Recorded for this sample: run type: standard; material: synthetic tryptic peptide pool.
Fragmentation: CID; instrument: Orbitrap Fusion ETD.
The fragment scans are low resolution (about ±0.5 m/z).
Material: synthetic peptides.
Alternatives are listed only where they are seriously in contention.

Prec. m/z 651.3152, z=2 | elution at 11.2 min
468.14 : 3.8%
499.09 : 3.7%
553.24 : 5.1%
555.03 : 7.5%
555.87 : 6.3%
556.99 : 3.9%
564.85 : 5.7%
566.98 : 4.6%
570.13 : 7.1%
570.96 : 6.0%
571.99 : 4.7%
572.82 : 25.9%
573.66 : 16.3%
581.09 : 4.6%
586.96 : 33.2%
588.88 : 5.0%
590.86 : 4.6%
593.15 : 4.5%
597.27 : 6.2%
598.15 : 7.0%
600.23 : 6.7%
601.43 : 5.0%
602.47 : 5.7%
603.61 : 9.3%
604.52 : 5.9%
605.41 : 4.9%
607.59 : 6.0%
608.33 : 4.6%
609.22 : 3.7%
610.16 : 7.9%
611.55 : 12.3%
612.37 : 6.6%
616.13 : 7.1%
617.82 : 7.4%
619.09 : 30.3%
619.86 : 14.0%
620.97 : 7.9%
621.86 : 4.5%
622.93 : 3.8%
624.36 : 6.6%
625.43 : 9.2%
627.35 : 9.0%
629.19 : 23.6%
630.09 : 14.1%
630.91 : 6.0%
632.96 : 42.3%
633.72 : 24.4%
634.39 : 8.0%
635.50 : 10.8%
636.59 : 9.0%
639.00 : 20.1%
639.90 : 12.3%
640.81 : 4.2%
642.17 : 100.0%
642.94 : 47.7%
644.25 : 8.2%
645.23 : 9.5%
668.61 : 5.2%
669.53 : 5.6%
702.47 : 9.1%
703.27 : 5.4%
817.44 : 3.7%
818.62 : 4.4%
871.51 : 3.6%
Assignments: 586.96 is y_13++, 642.17 is parent-H2O++, 702.47 is y_8, 817.44 is y_9, 871.51 is b_9
Candidates:
1. EAGARDEAAAAGGR (prob. 90%)
Formula: C50H84N20O21
Error: +3.0 ppm
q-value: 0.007
Observed mass: 1300.616 Da
Residues the ladder does not order: A2-R5, E7-A9, A10-R14